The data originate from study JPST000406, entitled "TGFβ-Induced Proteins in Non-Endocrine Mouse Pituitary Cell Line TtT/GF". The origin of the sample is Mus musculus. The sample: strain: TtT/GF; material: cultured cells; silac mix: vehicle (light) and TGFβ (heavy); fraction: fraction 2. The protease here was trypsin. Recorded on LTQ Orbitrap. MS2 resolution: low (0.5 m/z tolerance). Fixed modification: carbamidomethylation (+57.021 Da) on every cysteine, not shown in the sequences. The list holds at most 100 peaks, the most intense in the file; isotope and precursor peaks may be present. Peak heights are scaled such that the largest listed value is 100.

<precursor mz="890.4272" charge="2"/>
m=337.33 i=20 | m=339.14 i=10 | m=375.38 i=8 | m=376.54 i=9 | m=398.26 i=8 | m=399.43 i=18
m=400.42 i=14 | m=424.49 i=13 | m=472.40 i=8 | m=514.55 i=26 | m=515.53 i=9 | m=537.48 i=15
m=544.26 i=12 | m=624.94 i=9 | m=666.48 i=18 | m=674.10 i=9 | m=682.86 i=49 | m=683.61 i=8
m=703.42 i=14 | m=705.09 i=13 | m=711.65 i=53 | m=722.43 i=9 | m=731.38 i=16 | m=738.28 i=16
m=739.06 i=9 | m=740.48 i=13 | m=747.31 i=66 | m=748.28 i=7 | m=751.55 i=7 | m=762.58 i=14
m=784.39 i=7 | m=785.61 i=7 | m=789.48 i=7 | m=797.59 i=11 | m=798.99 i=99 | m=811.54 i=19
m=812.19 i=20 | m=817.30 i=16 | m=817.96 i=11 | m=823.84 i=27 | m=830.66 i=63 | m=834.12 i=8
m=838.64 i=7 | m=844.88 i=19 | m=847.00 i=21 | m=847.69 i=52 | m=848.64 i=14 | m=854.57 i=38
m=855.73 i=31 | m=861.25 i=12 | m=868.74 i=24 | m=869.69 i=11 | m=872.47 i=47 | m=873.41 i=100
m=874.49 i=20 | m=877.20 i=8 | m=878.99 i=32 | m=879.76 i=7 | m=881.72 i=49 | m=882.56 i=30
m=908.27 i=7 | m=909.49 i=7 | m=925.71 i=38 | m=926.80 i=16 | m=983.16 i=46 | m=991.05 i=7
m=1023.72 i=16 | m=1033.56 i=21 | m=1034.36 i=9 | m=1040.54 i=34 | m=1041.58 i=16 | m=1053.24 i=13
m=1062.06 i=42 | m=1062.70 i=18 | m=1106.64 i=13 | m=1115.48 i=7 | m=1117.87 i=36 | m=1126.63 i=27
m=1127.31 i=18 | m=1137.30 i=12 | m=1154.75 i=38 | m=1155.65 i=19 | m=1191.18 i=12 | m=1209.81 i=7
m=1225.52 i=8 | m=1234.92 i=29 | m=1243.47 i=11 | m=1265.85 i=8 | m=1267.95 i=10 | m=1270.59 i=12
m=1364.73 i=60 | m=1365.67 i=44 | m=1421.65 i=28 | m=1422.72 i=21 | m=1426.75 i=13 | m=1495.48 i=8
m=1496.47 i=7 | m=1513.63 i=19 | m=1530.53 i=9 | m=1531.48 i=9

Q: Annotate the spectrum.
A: 337.33 = y3; 398.26 = b5-H2O; 424.49 = y4; 537.48 = y5; 666.48 = y6; 682.86 = y13^2; 711.65 = y14^2; 722.43 = b8-H2O; 740.48 = b8; 747.31 = y15^2; 797.59 = y7; 811.54 = y16^2; 838.64 = b9-NH3; 854.57 = y8; 881.72 = precursor-H2O^2; 925.71 = y9; 926.80 = y9 M+1; 1040.54 = y10; 1041.58 = y10 M+1; 1154.75 = y11; 1155.65 = y11 M+1; 1225.52 = b13-H2O; 1243.47 = b13; 1364.73 = y13; 1365.67 = y13 M+1; 1421.65 = y14; 1422.72 = y14 M+1; 1426.75 = b15-NH3; 1513.63 = b16-NH3

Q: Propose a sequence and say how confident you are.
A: ASEAGPLNDAGMELSSPK[Label:13C(6)]
Certainty: 99%